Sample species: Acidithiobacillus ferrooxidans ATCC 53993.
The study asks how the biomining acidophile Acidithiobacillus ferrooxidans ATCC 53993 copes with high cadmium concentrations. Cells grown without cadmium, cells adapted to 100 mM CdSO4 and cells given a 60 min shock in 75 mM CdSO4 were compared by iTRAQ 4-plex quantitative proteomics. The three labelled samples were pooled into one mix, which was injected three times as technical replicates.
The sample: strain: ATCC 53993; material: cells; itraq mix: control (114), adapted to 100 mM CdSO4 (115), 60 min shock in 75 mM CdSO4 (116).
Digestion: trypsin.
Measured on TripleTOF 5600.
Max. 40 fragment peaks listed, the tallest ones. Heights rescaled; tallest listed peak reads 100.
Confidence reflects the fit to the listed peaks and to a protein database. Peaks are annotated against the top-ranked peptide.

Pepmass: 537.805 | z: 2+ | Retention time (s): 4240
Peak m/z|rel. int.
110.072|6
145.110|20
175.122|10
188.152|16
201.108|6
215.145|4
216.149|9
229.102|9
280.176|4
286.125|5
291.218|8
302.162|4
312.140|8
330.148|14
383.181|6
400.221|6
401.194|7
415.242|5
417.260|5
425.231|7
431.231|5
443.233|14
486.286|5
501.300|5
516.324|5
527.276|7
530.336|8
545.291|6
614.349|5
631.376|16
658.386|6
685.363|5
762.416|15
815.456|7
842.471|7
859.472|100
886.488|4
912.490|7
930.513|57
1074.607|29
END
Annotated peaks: 530.34 (y4) | 631.38 (y5 +T) | 762.42 (y6 +M) | 859.47 (y7 +P) | 216.15 (b1 +(itraq4)-A) | 545.29 (b4 +PMT) | 400.22 (y3-NH3) | 614.35 (y5-NH3) | 527.28 (b4-H2O) | 188.15 (a1) | 312.14 (internal-PMT-H2O) | 330.15 (internal-PMT) | 443.23 (internal-PMTL) | 685.36 (internal-PMTLIE) | 145.11 (whole tag)
Potential peptides: {"(itraq4)-APMTLIER": "very strong"}
Calculated monoisotopic mass: 1073.6025 Da; Intensity explained: 52%; Backbone bonds with an ion: 4 of 7; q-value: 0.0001